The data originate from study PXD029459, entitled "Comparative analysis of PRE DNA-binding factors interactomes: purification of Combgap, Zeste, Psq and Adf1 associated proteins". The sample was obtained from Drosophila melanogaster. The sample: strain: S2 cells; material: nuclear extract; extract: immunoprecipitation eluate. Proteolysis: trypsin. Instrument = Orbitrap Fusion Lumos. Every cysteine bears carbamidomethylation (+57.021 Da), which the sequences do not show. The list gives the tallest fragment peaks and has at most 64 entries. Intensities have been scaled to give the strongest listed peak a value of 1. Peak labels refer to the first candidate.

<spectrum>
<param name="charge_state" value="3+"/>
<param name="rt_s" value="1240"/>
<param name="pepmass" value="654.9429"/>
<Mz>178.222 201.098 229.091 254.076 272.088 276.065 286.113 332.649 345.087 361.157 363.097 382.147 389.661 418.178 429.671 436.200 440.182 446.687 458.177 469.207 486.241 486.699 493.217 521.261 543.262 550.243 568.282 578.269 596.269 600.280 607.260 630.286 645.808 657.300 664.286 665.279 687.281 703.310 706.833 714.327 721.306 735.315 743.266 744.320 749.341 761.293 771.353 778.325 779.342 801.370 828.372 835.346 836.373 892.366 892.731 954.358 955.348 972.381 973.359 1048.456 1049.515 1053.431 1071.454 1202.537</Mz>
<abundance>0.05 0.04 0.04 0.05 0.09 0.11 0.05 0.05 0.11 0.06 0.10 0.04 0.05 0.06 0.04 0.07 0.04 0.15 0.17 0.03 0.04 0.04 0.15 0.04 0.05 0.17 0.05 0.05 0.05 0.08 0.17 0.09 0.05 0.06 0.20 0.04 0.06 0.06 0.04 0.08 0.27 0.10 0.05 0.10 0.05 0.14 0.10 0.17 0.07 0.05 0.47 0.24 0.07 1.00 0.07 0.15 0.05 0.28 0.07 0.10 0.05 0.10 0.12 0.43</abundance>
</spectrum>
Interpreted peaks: 436.200 y4, 493.217 y5, 550.243 y6, 607.260 y7, 664.286 y8, 332.649 y8++, 721.306 y9, 361.157 y9++, 778.325 y10, 389.661 y10++, 835.346 y11, 418.178 y11++, 892.366 y12, 446.687 y12++, 1048.456 y14, 1202.537 y16, 630.286 y17++, 744.320 y21++, 276.065 b2, 363.097 b3, 761.293 b9, 972.381 b12, 1071.454 b13, 486.241 y6-CH4SO, 543.262 y7-CH4SO, 714.327 y10-CH4SO, 771.353 y11-CH4SO, 828.372 y12-CH4SO, 345.087 b3-H2O, 458.177 b4-H2O, 743.266 b9-H2O, 954.358 b12-H2O, 1053.431 b13-H2O
Peptide call: DCSLGGGGGPGGVGGGGGGGGGGM[Oxidation]R
Probability: 99%
Alternatives: none found
Modified residues: oxidation on M24; Monoisotopic mass: 1961.8068 Da; Precursor error: +0.0 ppm; Protein match: CCHC-type zinc finger nucleic acid binding protein (CNBP, Q8T8R1); Residues whose order the peaks leave open: D1-C2, P10-G11, G22-R25